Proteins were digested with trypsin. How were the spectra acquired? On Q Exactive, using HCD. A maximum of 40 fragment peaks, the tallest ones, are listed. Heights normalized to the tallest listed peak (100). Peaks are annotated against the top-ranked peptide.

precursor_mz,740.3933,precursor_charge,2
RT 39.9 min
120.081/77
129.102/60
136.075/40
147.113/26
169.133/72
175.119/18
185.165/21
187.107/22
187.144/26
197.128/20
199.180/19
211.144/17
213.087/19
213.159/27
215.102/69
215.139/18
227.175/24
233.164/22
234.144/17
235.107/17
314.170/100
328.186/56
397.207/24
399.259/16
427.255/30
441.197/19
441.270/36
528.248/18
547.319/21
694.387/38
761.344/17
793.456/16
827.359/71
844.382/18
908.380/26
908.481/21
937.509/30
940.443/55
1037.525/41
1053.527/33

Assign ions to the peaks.
* 147.113 = y1
* 234.144 = y2
* 397.207 = y3
* 528.248 = y4
* 827.359 = y7
* 940.443 = y8
* 1053.527 = y9
* 215.102 = b2
* 314.170 = b3
* 427.255 = b4
* 129.102 = y1-H2O
* 187.107 = a2
* 399.259 = a4
* 328.186 = internal-DVL
* 441.270 = internal-DVLL
* 136.075 = immonium Y

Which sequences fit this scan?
{"VDVLLISPDMYSK": 0.99}